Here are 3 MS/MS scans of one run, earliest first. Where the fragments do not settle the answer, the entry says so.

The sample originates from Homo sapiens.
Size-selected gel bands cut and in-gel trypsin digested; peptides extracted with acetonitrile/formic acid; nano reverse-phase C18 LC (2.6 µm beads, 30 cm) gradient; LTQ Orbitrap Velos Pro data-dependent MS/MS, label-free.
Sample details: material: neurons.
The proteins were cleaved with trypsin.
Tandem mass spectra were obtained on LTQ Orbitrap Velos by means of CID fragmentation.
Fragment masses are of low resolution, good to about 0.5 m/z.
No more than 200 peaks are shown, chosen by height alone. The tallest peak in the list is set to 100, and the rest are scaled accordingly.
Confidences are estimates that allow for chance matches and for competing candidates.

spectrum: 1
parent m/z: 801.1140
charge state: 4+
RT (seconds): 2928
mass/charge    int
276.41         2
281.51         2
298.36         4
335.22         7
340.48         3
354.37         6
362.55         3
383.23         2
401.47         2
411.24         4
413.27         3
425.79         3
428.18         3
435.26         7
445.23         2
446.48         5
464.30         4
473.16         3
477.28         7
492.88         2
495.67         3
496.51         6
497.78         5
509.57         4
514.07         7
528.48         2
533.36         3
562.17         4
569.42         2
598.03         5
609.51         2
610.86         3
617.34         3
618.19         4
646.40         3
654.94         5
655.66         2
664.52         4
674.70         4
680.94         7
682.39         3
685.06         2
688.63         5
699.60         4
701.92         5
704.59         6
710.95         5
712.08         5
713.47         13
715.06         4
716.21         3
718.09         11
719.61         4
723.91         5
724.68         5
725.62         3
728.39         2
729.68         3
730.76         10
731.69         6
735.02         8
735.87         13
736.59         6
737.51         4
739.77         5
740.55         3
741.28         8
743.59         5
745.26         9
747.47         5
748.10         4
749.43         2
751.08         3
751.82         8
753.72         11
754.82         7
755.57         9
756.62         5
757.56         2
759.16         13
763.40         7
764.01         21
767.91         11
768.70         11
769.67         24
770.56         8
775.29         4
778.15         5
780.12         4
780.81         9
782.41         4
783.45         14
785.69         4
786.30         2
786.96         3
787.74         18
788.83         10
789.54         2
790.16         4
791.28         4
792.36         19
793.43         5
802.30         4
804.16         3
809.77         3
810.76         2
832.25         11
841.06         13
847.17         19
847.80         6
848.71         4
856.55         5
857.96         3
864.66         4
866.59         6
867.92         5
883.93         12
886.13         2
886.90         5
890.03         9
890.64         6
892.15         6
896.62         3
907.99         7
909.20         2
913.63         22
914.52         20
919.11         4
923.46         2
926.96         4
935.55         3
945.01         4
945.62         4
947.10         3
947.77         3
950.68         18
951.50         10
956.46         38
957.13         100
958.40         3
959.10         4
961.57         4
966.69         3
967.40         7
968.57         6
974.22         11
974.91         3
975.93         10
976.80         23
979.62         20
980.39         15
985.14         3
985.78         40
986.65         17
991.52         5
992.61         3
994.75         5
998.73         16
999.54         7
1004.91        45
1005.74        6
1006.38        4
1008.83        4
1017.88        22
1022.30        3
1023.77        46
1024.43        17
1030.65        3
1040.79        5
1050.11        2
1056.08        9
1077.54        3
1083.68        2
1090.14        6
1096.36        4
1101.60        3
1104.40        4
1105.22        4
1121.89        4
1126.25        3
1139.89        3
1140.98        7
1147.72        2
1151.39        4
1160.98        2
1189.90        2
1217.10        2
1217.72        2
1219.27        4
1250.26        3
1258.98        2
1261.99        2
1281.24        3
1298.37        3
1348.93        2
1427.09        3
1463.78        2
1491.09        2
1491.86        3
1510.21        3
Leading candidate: EDLRPSAPQQEGEASKEKEEVAEEAQ(deam)SGGD (50%) or EDLRPSAPQQ(deam)EGEASKEKEEVAEEAQSGGD (20%) or none of these (30%)
The fragments leave the site open.
Ions assigned for the leading candidate: 890.03 is b24^3, 913.63 is b25^3, 956.46 is b26^3, 975.93 is y19^2, 985.78 is b27^3, 1004.91 is b28^3, 1023.77 is b29^3

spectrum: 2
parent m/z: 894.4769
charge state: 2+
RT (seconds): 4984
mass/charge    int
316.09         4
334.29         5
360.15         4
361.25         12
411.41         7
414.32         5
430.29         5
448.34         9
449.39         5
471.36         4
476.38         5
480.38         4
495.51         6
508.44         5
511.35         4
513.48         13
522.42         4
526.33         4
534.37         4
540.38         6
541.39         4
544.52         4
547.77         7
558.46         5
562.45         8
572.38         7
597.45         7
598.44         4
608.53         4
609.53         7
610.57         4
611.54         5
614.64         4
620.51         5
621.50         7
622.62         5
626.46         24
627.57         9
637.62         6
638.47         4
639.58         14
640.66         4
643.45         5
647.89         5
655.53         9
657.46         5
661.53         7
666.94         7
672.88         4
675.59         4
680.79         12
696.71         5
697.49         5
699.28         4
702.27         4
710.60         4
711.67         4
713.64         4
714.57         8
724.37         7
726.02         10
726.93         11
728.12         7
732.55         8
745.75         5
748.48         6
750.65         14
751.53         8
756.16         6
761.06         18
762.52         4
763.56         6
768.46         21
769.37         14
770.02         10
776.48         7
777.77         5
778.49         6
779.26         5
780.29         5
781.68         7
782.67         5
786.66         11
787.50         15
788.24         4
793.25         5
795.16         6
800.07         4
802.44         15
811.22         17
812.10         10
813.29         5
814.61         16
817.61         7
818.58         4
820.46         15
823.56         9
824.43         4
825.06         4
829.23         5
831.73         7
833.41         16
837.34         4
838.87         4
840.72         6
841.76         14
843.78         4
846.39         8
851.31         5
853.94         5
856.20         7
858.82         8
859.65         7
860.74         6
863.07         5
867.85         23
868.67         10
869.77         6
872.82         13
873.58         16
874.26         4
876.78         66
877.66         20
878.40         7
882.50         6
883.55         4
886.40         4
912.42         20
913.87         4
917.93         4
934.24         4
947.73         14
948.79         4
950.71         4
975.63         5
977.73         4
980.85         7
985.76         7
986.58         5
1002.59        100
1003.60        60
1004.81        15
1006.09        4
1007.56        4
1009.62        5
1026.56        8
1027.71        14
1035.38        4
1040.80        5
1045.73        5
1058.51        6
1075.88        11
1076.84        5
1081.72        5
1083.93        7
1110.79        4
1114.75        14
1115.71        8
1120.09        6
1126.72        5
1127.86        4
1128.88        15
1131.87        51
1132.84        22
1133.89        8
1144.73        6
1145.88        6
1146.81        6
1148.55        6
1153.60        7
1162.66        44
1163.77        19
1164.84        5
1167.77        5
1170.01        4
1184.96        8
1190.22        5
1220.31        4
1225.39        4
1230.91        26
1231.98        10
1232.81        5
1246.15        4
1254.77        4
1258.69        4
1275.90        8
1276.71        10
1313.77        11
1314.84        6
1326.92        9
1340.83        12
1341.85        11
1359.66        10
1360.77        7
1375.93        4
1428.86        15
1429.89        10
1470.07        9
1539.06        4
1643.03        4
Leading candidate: ALTQVLSQANTGGVQSTL (99%)
Formula: C75H130N22O28
Order not fixed by the main ion series: A1-Q4, S7-Q8, G12-V14, Q15-L18
Ions assigned: 414.32 is b4, 448.34 is y4, 513.48 is b5, 608.53 is b6-H2O, 626.46 is b6, 627.57 is b6 isotope, 661.53 is y7, 762.52 is y8, 823.56 is b8-H2O, 841.76 is b8, 876.78 is y9, 877.66 is y9 isotope, 912.42 is b9, 947.73 is y10, 948.79 is y10 isotope, 1009.62 is b10-NH3, 1026.56 is b10, 1162.66 is y12, 1163.77 is y12 isotope, 1275.90 is y13, 1340.83 is b14, 1341.85 is b14 isotope

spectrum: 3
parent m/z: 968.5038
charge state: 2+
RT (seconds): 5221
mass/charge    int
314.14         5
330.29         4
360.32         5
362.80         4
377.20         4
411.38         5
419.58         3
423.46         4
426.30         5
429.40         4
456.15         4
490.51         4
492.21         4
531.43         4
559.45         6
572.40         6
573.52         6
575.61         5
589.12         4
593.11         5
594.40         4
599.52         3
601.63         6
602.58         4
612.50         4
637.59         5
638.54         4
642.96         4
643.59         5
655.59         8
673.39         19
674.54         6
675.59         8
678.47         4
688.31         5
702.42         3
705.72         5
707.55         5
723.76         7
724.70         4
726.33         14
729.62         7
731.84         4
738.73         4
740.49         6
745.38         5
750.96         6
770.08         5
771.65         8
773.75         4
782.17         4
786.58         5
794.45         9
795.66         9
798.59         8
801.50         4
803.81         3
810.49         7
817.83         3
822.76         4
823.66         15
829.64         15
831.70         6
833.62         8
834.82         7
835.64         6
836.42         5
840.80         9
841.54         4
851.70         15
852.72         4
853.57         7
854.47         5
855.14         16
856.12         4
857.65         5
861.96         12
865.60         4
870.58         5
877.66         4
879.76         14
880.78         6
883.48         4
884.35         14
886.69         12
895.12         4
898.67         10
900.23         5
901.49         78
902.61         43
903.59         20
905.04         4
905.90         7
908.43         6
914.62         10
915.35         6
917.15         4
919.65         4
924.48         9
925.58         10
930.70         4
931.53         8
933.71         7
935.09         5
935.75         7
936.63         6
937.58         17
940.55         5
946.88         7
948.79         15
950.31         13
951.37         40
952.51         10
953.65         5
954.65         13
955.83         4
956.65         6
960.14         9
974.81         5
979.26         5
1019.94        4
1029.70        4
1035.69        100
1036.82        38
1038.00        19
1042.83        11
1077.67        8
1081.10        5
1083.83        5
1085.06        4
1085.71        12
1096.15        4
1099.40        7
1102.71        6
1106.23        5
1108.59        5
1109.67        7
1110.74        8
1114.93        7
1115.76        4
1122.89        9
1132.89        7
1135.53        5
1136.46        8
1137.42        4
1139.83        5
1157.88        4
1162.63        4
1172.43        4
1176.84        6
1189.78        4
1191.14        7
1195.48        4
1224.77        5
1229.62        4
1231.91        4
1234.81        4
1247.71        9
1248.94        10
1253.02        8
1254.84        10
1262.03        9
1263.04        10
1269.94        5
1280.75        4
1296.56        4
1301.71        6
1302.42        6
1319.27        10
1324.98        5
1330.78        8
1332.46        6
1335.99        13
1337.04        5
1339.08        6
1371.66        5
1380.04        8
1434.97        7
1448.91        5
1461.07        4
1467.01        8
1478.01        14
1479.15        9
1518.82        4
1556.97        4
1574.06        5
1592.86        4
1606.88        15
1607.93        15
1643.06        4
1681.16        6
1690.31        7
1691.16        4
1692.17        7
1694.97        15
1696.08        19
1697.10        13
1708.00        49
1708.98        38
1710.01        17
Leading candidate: LKPYVSYLAPESEETPL (99%)
Formula: C90H138N18O29
Order not fixed by the main ion series: L1-K2, P3-Y7, L8-A9, P10-E13, P16-L17
Ions assigned: 330.29 is y3, 573.52 is a5, 823.66 is a7, 833.62 is b7-H2O, 851.70 is b7, 852.72 is b7 isotope, 901.49 is y8, 902.61 is y8 isotope, 1035.69 is b9, 1036.82 is b9 isotope, 1085.71 is y10, 1478.01 is b13, 1479.15 is b13 isotope, 1606.88 is b14, 1607.93 is b14 isotope, 1694.97 is y15, 1696.08 is y15 isotope, 1708.00 is b15, 1708.98 is b15 isotope